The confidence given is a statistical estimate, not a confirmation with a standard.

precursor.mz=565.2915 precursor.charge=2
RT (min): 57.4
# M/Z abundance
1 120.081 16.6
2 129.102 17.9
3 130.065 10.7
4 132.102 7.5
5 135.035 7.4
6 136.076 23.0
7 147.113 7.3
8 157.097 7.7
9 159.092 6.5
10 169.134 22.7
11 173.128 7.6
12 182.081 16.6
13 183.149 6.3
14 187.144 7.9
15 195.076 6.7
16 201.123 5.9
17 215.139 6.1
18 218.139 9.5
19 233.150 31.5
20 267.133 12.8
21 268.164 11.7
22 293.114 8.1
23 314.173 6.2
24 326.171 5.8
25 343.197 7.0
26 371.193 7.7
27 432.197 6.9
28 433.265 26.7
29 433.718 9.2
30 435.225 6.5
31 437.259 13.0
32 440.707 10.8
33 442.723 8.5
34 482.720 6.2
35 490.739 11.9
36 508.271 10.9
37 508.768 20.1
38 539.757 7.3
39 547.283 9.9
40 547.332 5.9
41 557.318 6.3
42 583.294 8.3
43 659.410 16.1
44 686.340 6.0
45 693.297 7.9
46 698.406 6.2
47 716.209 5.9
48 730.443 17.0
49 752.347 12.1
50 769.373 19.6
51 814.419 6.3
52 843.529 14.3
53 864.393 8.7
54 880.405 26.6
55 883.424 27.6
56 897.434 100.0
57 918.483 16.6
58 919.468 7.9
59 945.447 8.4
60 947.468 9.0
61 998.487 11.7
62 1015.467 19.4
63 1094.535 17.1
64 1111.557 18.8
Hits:
1. NPSRQWQTL	99%
Modified residues: none
Chemical formula: C49H76N16O15
Monoisotopic mass: 1128.5676 Da
Backbone bonds with an ion: 6 of 8
From protein: Protein jagged-1 (JAG1, P78504)
Protein's organism: Homo sapiens
Precursor neutral mass: 1128.568 Da
Order not shown by the fragments: S3-Q5
Fragment ions: 132.10 y1 | 233.15 y2 | 547.28 y4 | 918.48 y7 | 508.27 y8++ | 583.29 b5 | 769.37 b6 | 897.43 b7 | 998.49 b8 | 215.14 y2-H2O | 343.20 y3-H2O | 814.42 y6-NH3 | 195.08 b2-NH3 | 752.35 b6-NH3 | 880.41 b7-NH3 | 440.71 b7-NH3++ | 490.74 b8-H2O++ | 159.09 imm. W

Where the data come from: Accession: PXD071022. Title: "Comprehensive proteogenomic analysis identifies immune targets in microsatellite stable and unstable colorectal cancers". Species of origin: Homo sapiens. Sample conditions: material: primary tumor tissue (colon); clinical group: colorectal adenocarcinoma; extract: HLA class I peptides (W6/32 immunoprecipitation). The spectra come from peptides that were not subjected to protease digestion. These spectra were measured on Orbitrap Ascend.